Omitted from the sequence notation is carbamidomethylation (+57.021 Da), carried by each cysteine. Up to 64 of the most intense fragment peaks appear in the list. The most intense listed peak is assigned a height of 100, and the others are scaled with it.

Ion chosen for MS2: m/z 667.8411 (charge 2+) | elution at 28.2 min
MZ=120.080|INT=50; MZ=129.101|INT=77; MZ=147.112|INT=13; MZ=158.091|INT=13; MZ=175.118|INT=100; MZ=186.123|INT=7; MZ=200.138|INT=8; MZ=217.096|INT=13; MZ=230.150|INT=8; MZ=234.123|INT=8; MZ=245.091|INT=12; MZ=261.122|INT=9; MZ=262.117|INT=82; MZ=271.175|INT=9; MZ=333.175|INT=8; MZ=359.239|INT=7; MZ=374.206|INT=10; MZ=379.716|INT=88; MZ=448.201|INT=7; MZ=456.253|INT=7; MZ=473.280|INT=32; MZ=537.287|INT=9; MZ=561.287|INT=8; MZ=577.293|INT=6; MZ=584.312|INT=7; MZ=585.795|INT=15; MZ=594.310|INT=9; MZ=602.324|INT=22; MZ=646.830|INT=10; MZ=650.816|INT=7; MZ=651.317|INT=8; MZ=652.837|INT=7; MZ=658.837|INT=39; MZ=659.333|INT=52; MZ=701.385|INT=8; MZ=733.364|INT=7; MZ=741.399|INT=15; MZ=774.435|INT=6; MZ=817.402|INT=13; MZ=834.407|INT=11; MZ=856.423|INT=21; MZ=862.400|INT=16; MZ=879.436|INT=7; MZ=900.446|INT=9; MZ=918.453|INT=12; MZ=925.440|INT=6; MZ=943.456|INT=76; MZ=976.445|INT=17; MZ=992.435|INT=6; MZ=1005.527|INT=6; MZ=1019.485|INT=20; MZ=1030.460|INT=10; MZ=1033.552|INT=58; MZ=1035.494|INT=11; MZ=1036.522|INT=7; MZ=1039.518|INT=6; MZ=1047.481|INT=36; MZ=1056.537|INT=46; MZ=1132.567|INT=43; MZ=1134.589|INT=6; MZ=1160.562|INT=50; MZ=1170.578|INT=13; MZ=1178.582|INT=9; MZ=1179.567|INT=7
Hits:
1) FNLSDRENAIR, 0.99
Modified residues: none
Monoisotopic mass: 1333.6739 Da
Error: -4.7 ppm
Intensity explained: 71%
Backbone bonds with an ion: 8 of 10
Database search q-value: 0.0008
Protein match: SusC-like TonB-dependent receptor (Fjoh_2894, A5FFV0)
Species: Flavobacterium johnsoniae
Peaks accounted for: 175.118 is y1 +R, 359.239 is y3 +AI, 473.280 is y4 +N, 602.324 is y5 +E, 379.716 is y6++ +R, 537.287 is y9++ +LSD, 594.310 is y10++ +N, 262.117 is b2 +FN, 733.364 is b6, 862.400 is b7 +E, 976.445 is b8 +N, 1047.481 is b9 +A, 1160.562 is b10 +I, 158.091 is y1-NH3, 271.175 is y2-NH3, 456.253 is y4-NH3, 584.312 is y5-H2O, 741.399 is y6-NH3, 856.423 is y7-NH3, 943.456 is y8-NH3, 1056.537 is y9-NH3, 1170.578 is y10-NH3, 585.795 is y10-NH3++, 245.091 is b2-NH3, 1030.460 is b9-NH3, 234.123 is a2, 834.407 is a7, 1019.485 is a9, 1132.567 is a10, 658.837 is p-H2O++, 659.333 is p-NH3++, 120.080 is immonium F

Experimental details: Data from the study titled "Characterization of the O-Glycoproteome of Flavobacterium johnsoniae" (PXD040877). Organism of origin: Flavobacterium johnsoniae UW101. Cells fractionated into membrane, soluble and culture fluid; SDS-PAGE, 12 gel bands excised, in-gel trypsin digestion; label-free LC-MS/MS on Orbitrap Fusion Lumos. Experimental condition: strain: UW101; extract: SDS-PAGE gel bands, trypsin digest. For digestion, trypsin was used. Mass spectrometer: Orbitrap Fusion Lumos.